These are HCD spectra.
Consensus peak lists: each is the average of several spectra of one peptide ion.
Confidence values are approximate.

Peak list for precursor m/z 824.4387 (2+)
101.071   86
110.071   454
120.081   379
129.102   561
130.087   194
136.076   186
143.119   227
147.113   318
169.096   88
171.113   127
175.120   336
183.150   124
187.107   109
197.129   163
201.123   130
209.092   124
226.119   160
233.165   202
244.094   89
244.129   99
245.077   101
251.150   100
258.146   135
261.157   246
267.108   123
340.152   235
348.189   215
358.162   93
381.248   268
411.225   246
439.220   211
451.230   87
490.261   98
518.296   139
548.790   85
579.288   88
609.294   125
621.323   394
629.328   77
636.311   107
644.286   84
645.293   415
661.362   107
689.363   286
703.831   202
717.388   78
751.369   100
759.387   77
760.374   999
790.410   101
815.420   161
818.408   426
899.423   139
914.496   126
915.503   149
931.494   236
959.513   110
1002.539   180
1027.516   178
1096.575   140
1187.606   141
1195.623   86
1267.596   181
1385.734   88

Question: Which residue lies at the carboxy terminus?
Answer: That is lysine (K).

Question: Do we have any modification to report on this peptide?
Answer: Yes - cyclisation to pyroglutamate on E1.

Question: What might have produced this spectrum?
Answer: E(pyro)LDVLHELAQGLSNK
Match probability: 99%
Alternative assignments: none in contention

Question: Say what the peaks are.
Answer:
ion	m/z
imm. Q	101.071
imm. H	110.071
y1-H2O	129.102
y1-NH3	130.087
y1	147.113
a2	197.129
y2-NH3	244.129
int. GLS	258.146
y2	261.157
b3	340.152
y3	348.189
a4	411.225
b4	439.220
int. HELA	451.230
y5	518.296
y10²⁺	548.790
y6-NH3	629.328
a6	661.362
b6	689.363
y7	717.388
a7	790.410
b7	818.408
b8	931.494
y9	959.513
b9	1002.539
y10	1096.575
b11	1187.606

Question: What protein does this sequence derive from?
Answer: Nitrate/nitrite response regulator protein NarP (narP, P31802), residues 158 to 172.